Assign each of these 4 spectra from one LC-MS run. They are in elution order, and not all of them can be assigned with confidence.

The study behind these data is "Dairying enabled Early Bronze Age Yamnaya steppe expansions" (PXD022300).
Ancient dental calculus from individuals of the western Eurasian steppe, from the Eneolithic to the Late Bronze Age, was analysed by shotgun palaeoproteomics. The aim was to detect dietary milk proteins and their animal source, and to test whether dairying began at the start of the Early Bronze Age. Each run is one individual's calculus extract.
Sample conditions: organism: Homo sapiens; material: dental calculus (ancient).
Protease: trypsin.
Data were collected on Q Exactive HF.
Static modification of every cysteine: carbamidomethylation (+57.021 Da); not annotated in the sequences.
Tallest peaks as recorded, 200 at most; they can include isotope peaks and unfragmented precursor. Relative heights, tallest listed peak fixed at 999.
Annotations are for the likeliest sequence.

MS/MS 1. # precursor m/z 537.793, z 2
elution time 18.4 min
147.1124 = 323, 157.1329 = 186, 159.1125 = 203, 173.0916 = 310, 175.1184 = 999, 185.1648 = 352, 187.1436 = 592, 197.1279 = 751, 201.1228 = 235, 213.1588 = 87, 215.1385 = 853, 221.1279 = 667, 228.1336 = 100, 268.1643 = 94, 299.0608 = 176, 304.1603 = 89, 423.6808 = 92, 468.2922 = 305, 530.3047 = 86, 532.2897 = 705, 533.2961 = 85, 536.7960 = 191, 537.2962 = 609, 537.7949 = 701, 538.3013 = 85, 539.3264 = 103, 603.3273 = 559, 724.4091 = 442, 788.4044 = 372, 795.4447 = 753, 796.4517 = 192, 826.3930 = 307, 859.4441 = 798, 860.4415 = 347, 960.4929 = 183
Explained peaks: 175.1184 y1, 532.2897 y4, 603.3273 y5, 788.4044 y7, 859.4441 y8, 960.4929 y9, 215.1385 b2, 468.2922 y4-CH4SO, 539.3264 y5-CH4SO, 724.4091 y7-CH4SO, 795.4447 y8-CH4SO, 197.1279 b2-H2O, 268.1643 b3-H2O, 187.1436 a2, 173.0916 internal TA, 533.2961 y4 iso1, 796.4517 y8-CH4SO iso1, 860.4415 y8 iso1
Leading candidate: ITAGQAPIM[+15.9949]R isolated at M+1
Reliability: leaning, 75%
Next best: ITAGQAP[+15.9949]IMR isolated at M+1 [doubtful, 25%]
These differ only in where the modification sits.
Observed mass: 1073.571 Da (M+1 peak)

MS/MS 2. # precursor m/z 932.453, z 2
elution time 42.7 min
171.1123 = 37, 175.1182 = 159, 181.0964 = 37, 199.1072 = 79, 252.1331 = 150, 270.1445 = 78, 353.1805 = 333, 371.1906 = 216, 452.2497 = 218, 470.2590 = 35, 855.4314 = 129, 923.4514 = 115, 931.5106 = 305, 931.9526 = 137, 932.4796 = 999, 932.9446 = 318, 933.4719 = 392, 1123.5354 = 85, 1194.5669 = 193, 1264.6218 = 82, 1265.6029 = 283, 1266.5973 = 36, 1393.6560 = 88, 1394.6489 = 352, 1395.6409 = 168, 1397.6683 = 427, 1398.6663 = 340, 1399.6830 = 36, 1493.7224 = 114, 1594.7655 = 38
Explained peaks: 1123.5354 y9, 1194.5669 y10, 1265.6029 y11, 1394.6489 y12, 1493.7224 y13, 1594.7655 y14, 199.1072 b2, 270.1445 b3, 371.1906 b4, 470.2590 b5, 855.4314 b9, 181.0964 b2-H2O, 252.1331 b3-H2O, 353.1805 b4-H2O, 452.2497 b5-H2O, 171.1123 a2, 923.4514 prec-H2O++, 1266.5973 y11 iso1, 1395.6409 y12 iso1
Leading candidate: PTATVEAANEQLDN[+0.9840]YVK
Reliability: tentative, 50%
Next best: PTATVEAANEQ[+0.9840]LDNYVK [doubtful, 30%]; PTATVEAAN[+0.9840]EQLDNYVK [doubtful, 10%]
These differ only in where the modification sits.
Observed mass: 1862.891 Da

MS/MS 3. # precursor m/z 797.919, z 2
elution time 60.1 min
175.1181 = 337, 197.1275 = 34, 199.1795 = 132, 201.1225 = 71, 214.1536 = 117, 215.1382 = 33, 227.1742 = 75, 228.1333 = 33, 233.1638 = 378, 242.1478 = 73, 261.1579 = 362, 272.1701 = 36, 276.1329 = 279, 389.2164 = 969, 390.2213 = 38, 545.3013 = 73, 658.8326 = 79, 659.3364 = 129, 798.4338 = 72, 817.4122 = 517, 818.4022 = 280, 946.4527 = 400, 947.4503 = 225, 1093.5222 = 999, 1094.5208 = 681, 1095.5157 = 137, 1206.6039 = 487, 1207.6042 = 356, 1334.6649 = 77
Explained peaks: 175.1181 y1, 545.3013 y4, 817.4122 y7, 946.4527 y8, 1093.5222 y9, 1206.6039 y10, 1334.6649 y11, 261.1579 b2, 389.2164 b3, 658.8326 y11-H2O++, 818.4022 b7-NH3, 233.1638 a2, 214.1536 internal QI-CO, 242.1478 internal QI, 276.1329 internal FQ, 390.2213 b3 iso1, 947.4503 y8 iso1, 1094.5208 y9 iso1, 1095.5157 y9 iso2, 1207.6042 y10 iso1
Leading candidate: IFQIFEGTNQIQ[+0.9840]R
Reliability: tentative, 50%
Next best: IFQIFEGTNQ[+0.9840]IQR [tentative, 40%]; IFQIFEGTN[+0.9840]QIQR [doubtful, 5%]
These differ only in where the modification sits.
Observed mass: 1593.823 Da

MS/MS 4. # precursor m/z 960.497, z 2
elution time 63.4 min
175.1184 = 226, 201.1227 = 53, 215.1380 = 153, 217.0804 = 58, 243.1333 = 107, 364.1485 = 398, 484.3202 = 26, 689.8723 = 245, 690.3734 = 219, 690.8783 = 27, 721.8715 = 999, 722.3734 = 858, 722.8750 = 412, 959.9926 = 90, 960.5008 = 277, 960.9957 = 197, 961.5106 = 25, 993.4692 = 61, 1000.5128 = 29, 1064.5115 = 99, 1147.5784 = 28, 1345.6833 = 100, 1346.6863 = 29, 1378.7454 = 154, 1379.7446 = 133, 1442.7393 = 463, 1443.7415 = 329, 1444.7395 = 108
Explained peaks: 175.1184 y1, 993.4692 y11, 1064.5115 y12, 1345.6833 y15, 1442.7393 y16, 721.8715 y16++, 217.0804 b2, 364.1485 b3, 1000.5128 y12-CH4SO, 1378.7454 y16-CH4SO, 689.8723 y16-CH4SO++, 690.3734 y16-CH4SO++ iso1, 690.8783 y16-CH4SO++ iso2, 722.3734 y16++ iso1, 722.8750 y16++ iso2, 1346.6863 y15 iso1, 1379.7446 y16-CH4SO iso1, 1443.7415 y16 iso1, 1444.7395 y16 iso2
Leading candidate: TDFLPPALAGAM[+15.9949]GLGSAASR isolated at M+1
Reliability: fairly confident, 90%
Next best: nothing close
Bond coverage: 7 of 19
Observed mass: 1918.979 Da (M+1 peak)
Stretches of unproven order: T1-D2, P6-L8, G10-S19